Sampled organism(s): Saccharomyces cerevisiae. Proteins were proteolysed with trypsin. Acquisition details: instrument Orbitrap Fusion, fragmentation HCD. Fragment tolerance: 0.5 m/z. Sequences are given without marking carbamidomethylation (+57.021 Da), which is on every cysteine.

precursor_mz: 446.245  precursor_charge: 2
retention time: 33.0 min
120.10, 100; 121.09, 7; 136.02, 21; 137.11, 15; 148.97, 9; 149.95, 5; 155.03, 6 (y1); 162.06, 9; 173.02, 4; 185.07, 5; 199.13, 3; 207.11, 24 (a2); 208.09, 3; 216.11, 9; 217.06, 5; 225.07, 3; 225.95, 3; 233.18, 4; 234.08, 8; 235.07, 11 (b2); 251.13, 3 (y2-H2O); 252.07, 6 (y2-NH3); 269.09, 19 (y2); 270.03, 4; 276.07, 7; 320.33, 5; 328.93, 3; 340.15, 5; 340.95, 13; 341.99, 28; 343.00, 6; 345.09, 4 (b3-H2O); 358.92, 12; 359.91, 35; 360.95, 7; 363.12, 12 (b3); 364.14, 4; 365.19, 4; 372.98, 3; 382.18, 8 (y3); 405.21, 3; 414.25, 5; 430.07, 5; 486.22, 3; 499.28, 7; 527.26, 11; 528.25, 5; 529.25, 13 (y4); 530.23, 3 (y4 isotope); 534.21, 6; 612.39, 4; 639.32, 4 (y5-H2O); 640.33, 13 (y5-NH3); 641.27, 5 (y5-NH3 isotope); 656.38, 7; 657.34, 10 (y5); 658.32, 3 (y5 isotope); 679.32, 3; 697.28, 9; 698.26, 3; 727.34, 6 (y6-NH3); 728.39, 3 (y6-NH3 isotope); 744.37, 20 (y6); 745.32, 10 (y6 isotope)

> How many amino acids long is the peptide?
7 amino acid residues.

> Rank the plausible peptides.
FSQFLNK[Label:13C(6)15N(2)]
P(correct): 99%

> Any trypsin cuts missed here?
None were missed.

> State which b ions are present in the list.
b2 and b3.

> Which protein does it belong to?
ATPase GET3 (GET3, Q12154), residues 330 to 336.